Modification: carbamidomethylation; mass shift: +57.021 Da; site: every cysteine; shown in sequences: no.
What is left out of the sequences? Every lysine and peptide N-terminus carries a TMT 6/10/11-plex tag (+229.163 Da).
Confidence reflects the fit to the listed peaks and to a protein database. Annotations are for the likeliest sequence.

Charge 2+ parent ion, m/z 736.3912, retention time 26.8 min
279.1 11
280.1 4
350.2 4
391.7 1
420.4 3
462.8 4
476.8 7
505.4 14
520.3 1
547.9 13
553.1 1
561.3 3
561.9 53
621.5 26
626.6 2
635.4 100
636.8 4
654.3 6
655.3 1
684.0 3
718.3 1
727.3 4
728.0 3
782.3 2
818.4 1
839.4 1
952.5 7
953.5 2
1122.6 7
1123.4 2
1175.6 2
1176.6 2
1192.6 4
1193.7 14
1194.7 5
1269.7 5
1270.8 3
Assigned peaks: 635.4 (b10^2), 561.9 (b9^2), 505.4 (b8^2), 1122.6 (b9), 476.8 (b7^2), 952.5 (b7), 654.3 (b4), 1269.7 (b10), 350.2 (y3), 727.3 (p-18^2), 684.0 (b11^2), 1270.8 (b10 isotope), 1123.4 (b9 isotope), 782.3 (b5), 953.5 (b7 isotope), 818.4 (y8), 839.4 (b6), 655.3 (b4 isotope), 520.3 (y5)
Sequences that fit: {"GETHQGIGLFPS": "99%"}
Mods: only the fixed ones
Formula: C63[13C]4H103N16[15N]O20
Calculated monoisotopic mass: 1470.7670 Da
Backbone bonds with an ion: 8 of 11
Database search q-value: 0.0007
Stretches of unproven order: G1-H4

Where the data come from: The sample analysed here came from Homo sapiens. Protease: trypsin. The fragments were produced by CID. Low-resolution MS/MS; allow 0.5 m/z on fragment masses.